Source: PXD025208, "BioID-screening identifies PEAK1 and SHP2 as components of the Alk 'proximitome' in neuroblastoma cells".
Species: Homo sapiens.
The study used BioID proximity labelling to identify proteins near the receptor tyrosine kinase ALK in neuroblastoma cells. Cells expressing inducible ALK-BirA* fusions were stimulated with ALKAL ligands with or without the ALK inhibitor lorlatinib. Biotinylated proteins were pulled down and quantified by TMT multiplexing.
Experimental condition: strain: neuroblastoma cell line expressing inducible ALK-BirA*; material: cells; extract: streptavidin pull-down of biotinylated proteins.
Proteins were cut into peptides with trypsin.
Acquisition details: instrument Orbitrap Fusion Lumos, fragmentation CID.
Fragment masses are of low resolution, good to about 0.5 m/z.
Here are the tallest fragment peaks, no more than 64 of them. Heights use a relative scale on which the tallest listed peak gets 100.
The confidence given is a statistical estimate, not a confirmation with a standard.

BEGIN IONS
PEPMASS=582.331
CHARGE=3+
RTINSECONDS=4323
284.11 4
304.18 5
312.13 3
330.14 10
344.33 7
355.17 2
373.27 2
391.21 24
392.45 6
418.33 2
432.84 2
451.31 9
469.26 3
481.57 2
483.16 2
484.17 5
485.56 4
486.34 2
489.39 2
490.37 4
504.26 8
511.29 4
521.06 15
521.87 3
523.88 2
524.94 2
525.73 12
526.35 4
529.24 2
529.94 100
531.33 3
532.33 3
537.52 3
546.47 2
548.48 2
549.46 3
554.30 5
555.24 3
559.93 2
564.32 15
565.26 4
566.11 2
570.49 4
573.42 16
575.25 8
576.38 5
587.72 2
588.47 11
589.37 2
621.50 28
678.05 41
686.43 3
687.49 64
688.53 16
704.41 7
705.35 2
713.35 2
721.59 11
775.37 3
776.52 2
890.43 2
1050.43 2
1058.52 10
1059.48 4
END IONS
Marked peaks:
304.18 y_2 +ER
391.21 y_3 +S
504.26 y_4 +L
575.25 y_5 +A
704.41 y_6 +E
775.37 y_7 +A
890.43 y_8 +D
1058.52 y_10 +PA
529.94 y_10^2
418.33 b_1 +(tmtpro)-L
531.33 b_2 +I
588.47 b_3 +G
687.49 b_4 +V
621.50 b_10^2
678.05 b_11^2 +L
721.59 b_12^2 +S
373.27 y_3-H2O
686.43 y_6-H2O
521.06 y_10-H2O^2 or b_8^2
589.37 b_3+i
688.53 b_4+i
705.35 y_6+i
1059.48 y_10+i
Proposed sequence: (tmtpro)-LIGVPADAEALSER (prob. 99%)
Elemental formula: C70[13C]7H130N18[15N]2O25
Explained intensity: 68%
Backbone bonds with an ion: 11 of 13
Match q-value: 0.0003
Source protein: Protein Spindly (SPDL1, Q96EA4)
Species: Homo sapiens
Residues the ladder does not order: P5-A6, E13-R14